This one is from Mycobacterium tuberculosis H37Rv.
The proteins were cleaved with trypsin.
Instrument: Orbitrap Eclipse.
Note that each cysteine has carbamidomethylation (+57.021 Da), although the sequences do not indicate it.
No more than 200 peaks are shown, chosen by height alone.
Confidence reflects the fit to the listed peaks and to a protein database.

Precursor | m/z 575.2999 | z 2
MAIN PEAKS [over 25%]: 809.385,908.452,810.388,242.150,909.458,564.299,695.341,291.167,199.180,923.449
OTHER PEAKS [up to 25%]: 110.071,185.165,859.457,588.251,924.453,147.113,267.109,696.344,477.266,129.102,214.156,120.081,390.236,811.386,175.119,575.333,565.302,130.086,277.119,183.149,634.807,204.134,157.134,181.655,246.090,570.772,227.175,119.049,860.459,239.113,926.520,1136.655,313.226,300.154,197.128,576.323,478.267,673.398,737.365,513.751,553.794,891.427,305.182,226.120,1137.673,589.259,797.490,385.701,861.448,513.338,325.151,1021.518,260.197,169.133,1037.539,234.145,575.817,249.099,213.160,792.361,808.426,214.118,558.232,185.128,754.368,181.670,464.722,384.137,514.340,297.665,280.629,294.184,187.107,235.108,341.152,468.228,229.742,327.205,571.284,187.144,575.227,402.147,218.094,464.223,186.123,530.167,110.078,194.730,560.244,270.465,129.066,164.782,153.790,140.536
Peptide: GAIVNMSSVSGK (confidence 0.99)
Modified residues: none | Molecular formula: C47H84N14O17S | Calculated mass: 1148.5860 Da | Backbone bonds with an ion: 10 of 11 | Protein: Uncharacterized oxidoreductase Rv1350 (fabG2, P9WGR9) | Order not fixed by the main ion series: G1-A2
What each peak is: 129.07 (b2), 129.10 (y1-H2O), 130.09 (y1-NH3), 147.11 (y1), 157.13 (AI-CO internal), 185.13 (AI internal), 185.17 (IV-CO internal), 186.12 (y2-H2O), 187.11 (y2-NH3), 204.13 (y2), 213.16 (IV internal), 214.12 (VN internal), 214.16 (a3), 218.09 (NM-CO internal), 242.15 (b3), 246.09 (NM internal), 291.17 (y3), 327.21 (IVN internal), 390.24 (y4), 477.27 (y5), 478.27 (y5 13C), 564.30 (y6), 565.30 (y6 13C), 695.34 (y7), 696.34 (y7 13C), 792.36 (y8-NH3), 809.39 (y8), 810.39 (y8 13C), 811.39 (y8 13C2), 891.43 (y9-NH3), 908.45 (y9), 909.46 (y9 13C)